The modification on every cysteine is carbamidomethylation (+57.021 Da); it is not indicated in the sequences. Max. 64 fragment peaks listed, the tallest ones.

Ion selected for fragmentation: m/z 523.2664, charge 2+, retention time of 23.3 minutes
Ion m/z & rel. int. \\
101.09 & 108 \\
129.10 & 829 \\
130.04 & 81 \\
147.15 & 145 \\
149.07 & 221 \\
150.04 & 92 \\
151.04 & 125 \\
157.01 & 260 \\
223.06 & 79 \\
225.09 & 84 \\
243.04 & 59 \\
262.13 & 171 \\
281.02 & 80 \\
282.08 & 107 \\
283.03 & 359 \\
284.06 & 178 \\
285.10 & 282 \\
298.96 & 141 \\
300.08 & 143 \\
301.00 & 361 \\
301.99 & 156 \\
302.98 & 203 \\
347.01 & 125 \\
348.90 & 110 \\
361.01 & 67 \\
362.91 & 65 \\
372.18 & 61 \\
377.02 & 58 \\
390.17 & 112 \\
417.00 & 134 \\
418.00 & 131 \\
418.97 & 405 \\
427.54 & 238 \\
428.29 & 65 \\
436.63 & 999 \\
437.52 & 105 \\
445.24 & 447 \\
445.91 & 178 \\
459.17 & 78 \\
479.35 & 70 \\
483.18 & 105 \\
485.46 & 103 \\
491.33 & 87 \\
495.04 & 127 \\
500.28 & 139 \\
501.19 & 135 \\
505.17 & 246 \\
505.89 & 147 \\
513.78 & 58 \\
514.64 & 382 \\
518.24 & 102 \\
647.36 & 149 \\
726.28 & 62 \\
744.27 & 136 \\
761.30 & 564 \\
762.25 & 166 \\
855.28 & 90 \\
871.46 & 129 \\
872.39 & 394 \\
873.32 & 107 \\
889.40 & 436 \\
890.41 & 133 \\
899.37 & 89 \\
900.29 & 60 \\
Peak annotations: 147.15 y1, 262.13 y2, 390.17 y3, 518.24 y4, 647.36 y5, 761.30 y6, 889.40 y7, 445.24 y7^2, 157.01 b2, 285.10 b3, 899.37 b8, 129.10 a2, 500.28 y4-H2O or a5, 871.46 y7-H2O or a8, 514.64 parent-H2O^2, 762.25 y6 iso1, 890.41 y7 iso1, 900.29 b8 iso1
Interpretation: GVQNEQKDK (prob. 99%)
Mods: none | Formula: C42H72N14O17 | Explained intensity: 39% | Bonds covered: 7 of 8 | Protein match: SOSS complex subunit B2 (Nabp1, Q8BGW5)

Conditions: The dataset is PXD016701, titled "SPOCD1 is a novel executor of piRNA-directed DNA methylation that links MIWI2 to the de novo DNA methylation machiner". Sample species: Mus musculus. Sample details: material: foetal testis; time: embryonic day 16.5; genotype: Spocd1 HA-tagged (Spocd1HA/+); treatment: benzonase; extract: anti-HA immunoprecipitation. Protease used: trypsin. Instrument: Orbitrap Fusion Lumos; fragmentation: HCD. Fragment masses are of low resolution, good to about 0.5 m/z.